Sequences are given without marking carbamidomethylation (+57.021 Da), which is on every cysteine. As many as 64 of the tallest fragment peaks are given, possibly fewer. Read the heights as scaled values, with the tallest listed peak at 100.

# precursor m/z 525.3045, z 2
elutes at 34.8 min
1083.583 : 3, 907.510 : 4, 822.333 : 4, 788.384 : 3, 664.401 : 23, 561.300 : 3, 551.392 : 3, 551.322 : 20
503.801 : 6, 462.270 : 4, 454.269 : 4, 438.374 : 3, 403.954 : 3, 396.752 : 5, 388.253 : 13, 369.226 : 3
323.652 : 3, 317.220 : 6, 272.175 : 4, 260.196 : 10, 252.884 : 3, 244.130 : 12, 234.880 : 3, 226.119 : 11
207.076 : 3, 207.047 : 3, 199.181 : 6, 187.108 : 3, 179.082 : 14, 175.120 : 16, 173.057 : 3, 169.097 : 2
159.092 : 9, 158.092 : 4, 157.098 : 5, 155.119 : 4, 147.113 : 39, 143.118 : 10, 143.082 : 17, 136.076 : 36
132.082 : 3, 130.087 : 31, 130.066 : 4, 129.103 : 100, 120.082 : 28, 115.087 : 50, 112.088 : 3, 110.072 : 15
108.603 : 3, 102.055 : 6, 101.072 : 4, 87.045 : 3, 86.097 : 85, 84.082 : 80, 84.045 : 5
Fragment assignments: 147.113 = y(1), 260.196 = y(2), 317.220 = y(3), 388.253 = y(4), 551.322 = y(5), 664.401 = y(6), 396.752 = y(7) 2+, 907.510 = y(8), 454.269 = y(8) 2+, 143.082 = b(1), 129.103 = y(1)-H2O, 130.087 = y(1)-NH3, 115.087 = a(1), 244.130 = internal DK, 84.082 = immonium K-NH3, 86.097 = immonium L/I, 136.076 = immonium Y
Candidate sequences:
* [Carbamyl]-VDKLYAGLK: 99%
Mods: carbamylation on the N-terminus
Formula: C48H80N12O14
Matched intensity: 71%
Bonds covered: 8 of 8
Observed mass: 1048.594 Da
Order not fixed by the main ion series: none

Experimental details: The sample analysed here came from Homo sapiens. Sample conditions: material: lung tissue; clinical group: adjacent non-tumor lung; method: label-free LC-MS/MS, Q Exactive, basic reversed-phase fractionation; fraction: bRPLC fraction 10. Digested with trypsin. The experiment used HCD for fragmentation.